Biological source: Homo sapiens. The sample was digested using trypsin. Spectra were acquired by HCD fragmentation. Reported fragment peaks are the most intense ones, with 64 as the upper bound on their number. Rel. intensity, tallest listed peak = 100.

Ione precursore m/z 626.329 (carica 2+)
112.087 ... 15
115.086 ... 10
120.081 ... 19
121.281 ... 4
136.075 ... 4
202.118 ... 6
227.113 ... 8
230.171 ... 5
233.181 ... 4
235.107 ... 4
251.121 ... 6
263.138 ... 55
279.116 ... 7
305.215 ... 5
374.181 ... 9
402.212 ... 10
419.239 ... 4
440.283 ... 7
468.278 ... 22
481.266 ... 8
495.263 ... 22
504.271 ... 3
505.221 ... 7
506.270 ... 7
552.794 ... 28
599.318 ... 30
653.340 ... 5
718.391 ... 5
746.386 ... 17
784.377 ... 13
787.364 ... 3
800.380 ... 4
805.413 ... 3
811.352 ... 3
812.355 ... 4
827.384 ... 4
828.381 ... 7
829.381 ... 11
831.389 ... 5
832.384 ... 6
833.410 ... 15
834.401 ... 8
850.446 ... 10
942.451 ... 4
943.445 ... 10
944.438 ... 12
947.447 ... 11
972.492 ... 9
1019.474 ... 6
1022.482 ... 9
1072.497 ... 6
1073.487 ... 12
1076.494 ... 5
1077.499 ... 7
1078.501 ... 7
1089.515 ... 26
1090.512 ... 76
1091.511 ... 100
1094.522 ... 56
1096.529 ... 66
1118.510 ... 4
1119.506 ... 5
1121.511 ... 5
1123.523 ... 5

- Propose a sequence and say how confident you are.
  (tmtpro)-YMFSRPF, probability 95%

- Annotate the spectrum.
  immonium R-NH3 (112.087); immonium F (120.081); immonium Y (136.075); y2 (263.138); intact tag (305.215); y3-NH3 (402.212); y3 (419.239); a1 (440.283); b1 (468.278); b5++ (495.263); y4 (506.270); b2 (599.318); y5 (653.340); a3 (718.391); b3 (746.386); y6 (784.377); b4 (833.410); b5-NH3 (972.492)

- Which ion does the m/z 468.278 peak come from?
  The ion at m/z 468.278 is b1, corresponding to the first residue (Y), charge 1+.

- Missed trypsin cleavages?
  No site was missed.

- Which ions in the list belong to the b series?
  b1, b2, b3, b4 and b5.

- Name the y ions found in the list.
  y2, y3, y4, y5 and y6.